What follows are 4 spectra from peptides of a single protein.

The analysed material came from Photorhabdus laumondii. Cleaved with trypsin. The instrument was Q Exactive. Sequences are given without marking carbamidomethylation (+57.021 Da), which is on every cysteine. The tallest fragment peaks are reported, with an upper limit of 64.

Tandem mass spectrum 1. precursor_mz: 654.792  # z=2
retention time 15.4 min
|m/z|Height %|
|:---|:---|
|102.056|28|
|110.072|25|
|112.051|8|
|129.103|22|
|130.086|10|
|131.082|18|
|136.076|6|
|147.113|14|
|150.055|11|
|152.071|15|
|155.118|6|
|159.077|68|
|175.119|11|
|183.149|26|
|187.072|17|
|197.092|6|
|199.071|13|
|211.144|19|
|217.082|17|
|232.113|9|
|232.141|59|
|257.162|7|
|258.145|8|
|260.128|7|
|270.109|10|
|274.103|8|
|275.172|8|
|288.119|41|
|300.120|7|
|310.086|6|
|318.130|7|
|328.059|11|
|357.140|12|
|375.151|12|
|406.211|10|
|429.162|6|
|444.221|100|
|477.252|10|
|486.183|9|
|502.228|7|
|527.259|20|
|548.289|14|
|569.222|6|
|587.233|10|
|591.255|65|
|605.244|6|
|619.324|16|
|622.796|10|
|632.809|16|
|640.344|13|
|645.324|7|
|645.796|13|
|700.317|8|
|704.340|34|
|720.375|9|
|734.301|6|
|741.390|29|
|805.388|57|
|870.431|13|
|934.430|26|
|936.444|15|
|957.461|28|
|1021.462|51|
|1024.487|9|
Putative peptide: TGESETIM[Oxidation]PDGR
Match probability: 0.99
Fragment assignments:
444.22: y4
159.08: b2
591.26: y5
232.14: y2
805.39: y7
1021.46: y9
288.12: b3
704.34: y6
741.39: y7-CH4SO
957.46: y9-CH4SO
102.06: imm E
934.43: y8
527.26: y5-CH4SO
131.08: a2
187.07: int(GE)
217.08: int(ES)
640.34: y6-CH4SO
870.43: y8-CH4SO
199.07: int(ES-H2O)
357.14: b4-H2O
375.15: b4
175.12: y1
622.80: precursor-CH4SO^2
587.23: b6-H2O
270.11: b3-H2O
486.18: b5-H2O
700.32: b7-H2O
274.10: int(GES)
318.13: int(SET)
502.23: y9-H2O^2
300.12: int(SET-H2O)
605.24: b6

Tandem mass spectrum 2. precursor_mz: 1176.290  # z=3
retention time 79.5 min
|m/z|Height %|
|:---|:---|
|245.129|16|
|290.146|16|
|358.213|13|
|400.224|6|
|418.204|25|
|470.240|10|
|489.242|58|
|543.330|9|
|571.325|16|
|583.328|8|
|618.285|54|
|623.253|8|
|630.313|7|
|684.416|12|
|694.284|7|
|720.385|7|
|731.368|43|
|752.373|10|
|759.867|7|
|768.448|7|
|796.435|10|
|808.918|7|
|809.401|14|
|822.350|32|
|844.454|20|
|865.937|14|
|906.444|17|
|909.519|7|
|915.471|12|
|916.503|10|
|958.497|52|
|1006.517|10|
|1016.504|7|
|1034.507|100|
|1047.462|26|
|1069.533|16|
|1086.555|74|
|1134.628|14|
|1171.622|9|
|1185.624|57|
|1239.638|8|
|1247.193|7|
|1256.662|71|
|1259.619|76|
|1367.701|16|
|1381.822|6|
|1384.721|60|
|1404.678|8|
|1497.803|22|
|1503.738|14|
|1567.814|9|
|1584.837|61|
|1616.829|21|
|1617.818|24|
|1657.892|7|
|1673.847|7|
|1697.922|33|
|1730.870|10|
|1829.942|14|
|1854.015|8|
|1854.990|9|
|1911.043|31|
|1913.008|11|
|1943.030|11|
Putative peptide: IVPSHWDAQPQPFIGGVISLQAVQNLLEAQDR
Match probability: 0.99
Fragment assignments:
1034.51: b9
1259.62: b11
1086.56: y9
1256.66: y11
1584.84: y14
1384.72: y12
489.24: y4
1185.62: y10
618.29: y5
958.50: y8
731.37: y6
1697.92: y15
1911.04: y18
418.20: y3
1617.82: b14 isotope
1497.80: y13
1616.83: b14
844.45: y7
906.44: b8
245.13: int(PF)
1367.70: y12-NH3
290.15: y2
1069.53: y9-NH3
571.33: int(PFIGGV)
1134.63: y21^2
1503.74: b13
1829.94: b17
865.94: b16^2
358.21: int(PFI)
915.47: b17^2
1943.03: b18
752.37: b13^2
1730.87: b16
470.24: int(PQPF)
1006.52: b19-H2O^2
1171.62: b22^2
1854.99: y17 isotope
1567.81: y14-NH3
583.33: int(PQPFI)
1239.64: y11-NH3
623.25: int(PSHWD)
1854.02: y17
808.92: b14^2
720.39: b6
1016.50: b9-H2O
1673.85: b15
630.31: b11^2
400.22: int(SLQA)

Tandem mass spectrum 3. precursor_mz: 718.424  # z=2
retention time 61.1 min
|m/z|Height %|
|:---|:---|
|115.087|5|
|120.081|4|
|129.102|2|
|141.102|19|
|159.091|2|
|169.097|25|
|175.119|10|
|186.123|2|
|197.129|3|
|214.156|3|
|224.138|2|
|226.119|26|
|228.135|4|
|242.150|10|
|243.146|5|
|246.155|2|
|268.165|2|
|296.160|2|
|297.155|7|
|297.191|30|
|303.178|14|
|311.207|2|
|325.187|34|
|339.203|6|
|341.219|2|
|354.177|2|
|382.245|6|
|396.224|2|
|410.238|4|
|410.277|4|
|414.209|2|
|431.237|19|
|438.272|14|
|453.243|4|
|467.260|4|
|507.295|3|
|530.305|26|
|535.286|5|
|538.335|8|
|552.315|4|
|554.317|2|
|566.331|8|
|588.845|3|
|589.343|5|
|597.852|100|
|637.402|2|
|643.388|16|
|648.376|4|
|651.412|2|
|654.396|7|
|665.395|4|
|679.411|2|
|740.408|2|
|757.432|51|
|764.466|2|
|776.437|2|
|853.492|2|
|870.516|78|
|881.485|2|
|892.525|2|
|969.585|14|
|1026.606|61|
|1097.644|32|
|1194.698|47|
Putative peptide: AGLPAGVLNLVQGAR
Match probability: 0.99
Fragment assignments:
597.85: y12^2
870.52: y8
1026.61: y10
757.43: y7
1194.70: y12
325.19: int(PAGV)
1097.64: y11
530.31: y5
226.12: int(PAG)
169.10: int(PA)
431.24: y4
141.10: int(PA-CO)
643.39: y6
969.59: y9
303.18: y3
438.27: int(PAGVL)
242.15: b3
175.12: y1
538.34: a7
566.33: b7
654.40: y13^2
339.20: b4
382.25: a5
589.34: y12-NH3^2
467.26: b6
552.32: int(PAGVLN)
410.24: b5
228.14: int(LN)
214.16: a3
776.44: b9-NH3
311.21: a4
679.41: b8
740.41: y7-NH3
268.17: int(GLP)
246.16: y2
414.21: y4-NH3
341.22: int(LNL)
651.41: a8
853.49: y8-NH3
224.14: b3-H2O

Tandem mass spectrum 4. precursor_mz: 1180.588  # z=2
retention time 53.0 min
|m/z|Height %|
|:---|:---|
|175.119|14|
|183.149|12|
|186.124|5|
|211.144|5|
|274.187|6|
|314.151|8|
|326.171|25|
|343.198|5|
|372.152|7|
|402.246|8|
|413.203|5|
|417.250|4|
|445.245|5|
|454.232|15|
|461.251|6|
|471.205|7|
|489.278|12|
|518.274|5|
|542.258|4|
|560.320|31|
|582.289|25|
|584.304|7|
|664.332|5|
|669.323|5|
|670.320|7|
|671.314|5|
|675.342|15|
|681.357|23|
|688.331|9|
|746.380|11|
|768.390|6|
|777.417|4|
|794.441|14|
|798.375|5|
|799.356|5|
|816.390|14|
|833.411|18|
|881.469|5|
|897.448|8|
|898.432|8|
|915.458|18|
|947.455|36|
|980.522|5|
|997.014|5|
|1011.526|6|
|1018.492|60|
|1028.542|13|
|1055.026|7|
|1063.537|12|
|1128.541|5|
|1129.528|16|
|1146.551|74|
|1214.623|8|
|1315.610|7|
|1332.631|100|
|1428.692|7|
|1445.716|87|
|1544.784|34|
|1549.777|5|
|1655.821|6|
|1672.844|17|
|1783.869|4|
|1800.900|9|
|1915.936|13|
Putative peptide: FSPIDQQVLWQANSADASQVR
Match probability: 0.99
Fragment assignments:
1332.63: y12
1445.72: y13
1146.55: y11
1018.49: y10
947.46: y9
1544.78: y14
560.32: y5
326.17: int(PID)
582.29: int(PIDQQ)
681.36: int(PIDQQV)
833.41: y8
915.46: b8
1672.84: y15
1129.53: y11-NH3
675.34: y6
454.23: int(PIDQ)
175.12: y1
816.39: b7
1915.94: y17
1028.54: b9
1063.54: y19^2
183.15: int(PI-CO)
489.28: y4
746.38: y7
688.33: b6
898.43: b8-NH3
314.15: b3-H2O
1214.62: b10
897.45: b8-H2O
402.25: y3
372.15: int(DQQ)
1428.69: y13-NH3
1315.61: y12-NH3
670.32: b6-H2O
1055.03: y19-NH3^2
274.19: y2
1655.82: y15-NH3
798.38: b7-H2O
799.36: b7-NH3
211.14: int(PI)
1128.54: y11-H2O
671.31: b6-H2O isotope
413.20: int(SPID)
445.25: b4
417.25: a4
542.26: b5-H2O

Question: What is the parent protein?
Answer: N-succinylglutamate 5-semialdehyde dehydrogenase (astD, Q7N2G9).

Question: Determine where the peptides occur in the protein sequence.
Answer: FSPIDQQVLWQANSADASQVR (23-43), TGESETIMPDGR (119-130), AGLPAGVLNLVQGAR (190-204), IVPSHWDAQPQPFIGGVISLQAVQNLLEAQDR (308-339).

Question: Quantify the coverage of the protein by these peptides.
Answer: A total of 80 of 491 residues (16%).